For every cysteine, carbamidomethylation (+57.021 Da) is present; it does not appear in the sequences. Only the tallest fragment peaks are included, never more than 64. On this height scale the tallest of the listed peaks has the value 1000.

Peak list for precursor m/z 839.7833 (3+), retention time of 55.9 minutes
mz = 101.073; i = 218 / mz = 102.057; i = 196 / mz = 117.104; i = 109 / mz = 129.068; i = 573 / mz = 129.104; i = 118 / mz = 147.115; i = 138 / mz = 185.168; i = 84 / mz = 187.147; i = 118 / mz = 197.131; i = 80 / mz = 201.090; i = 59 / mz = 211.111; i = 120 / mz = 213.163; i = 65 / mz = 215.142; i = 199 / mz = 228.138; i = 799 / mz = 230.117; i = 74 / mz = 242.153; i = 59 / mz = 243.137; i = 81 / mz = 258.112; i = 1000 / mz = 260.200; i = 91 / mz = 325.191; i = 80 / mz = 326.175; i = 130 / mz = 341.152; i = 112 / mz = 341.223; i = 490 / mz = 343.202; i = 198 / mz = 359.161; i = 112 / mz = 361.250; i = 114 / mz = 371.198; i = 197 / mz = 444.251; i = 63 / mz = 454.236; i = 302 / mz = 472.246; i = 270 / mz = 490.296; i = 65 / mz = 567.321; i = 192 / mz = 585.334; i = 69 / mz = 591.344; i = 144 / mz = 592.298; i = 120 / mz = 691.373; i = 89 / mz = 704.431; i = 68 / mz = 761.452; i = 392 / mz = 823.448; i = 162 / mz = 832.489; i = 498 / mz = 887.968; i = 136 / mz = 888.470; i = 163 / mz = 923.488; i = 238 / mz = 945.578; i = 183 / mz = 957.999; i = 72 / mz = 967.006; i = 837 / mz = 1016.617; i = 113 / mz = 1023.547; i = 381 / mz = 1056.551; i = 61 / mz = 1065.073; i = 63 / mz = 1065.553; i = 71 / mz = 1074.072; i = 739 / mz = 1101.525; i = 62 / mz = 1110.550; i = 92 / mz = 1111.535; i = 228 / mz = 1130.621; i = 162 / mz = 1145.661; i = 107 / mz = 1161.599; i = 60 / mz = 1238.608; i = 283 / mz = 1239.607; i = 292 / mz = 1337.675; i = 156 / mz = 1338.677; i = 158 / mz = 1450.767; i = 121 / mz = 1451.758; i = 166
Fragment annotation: 147.115 = y1+ +K; 260.200 = y2+ +L; 361.250 = y3+ +T; 490.296 = y4+ +E; 591.344 = y5+ +T; 704.431 = y6+ +L; 761.452 = y7+ +G; 832.489 = y8+ +A; 945.578 = y9+ +I; 1016.617 = y10+ +A; 1145.661 = y11+ +E; 823.448 = y16++; 887.968 = y17++ +E; 923.488 = y18++ +A; 967.006 = y19++ +S; 1023.547 = y20++ +I; 1074.072 = y21++ +T; 1130.621 = y22++ +I; 129.068 = b2+ +GA; 258.112 = b3+ +E; 371.198 = b4+ +I; 472.246 = b5+ +T; 585.334 = b6+ +I; 129.104 = y1-H2O+; 957.999 = y19-H2O++; 1065.073 = y21-H2O++; 1065.553 = y21-NH3++; 454.236 = b5-H2O+; 567.321 = b6-H2O+; 101.073 = a2+; 230.117 = a3+; 343.202 = a4+; 444.251 = a5+; 187.147 = internal IT-CO; 197.131 = internal IT-H2O; 201.090 = internal AE; 215.142 = internal IT; 242.153 = internal IAG; 243.137 = internal EI; 102.057 = imm E; 888.470 = y17++ M+1
Best candidate: GAEITISAEGADEKEAIAGLTETLK (very high, 99%)
Modified residues: none
Elemental formula: C107H181N27O42
Calculated monoisotopic mass: 2516.2857 Da
Error: +16.8 ppm
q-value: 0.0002
Organism: Brochothrix thermosphacta
Observed mass: 2516.328 Da
Residues the ladder does not order: G1-A2, G10-K14
Probable second peptide in the scan: VQLVGDDLFVTNTEK (2+, m/z 839.45): 228.138 = b2+; 341.223 = b3+; 592.298 = y5+; 691.373 = y6+; 1238.608 = y11+; 1337.675 = y12+; 1450.767 = y13+

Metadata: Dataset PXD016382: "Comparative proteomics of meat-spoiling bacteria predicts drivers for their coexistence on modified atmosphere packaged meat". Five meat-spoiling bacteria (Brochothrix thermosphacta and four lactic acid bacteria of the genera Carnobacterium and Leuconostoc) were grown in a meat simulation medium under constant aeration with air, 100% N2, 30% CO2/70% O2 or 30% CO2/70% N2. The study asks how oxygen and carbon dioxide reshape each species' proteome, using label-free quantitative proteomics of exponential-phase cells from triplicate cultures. Conditions of this sample: material: bacterial cells; medium: meat simulation medium; time: exponential growth phase. Enzyme used for proteolysis: trypsin. Peptides were fragmented with HCD and the spectra were recorded on Q Exactive HF-X.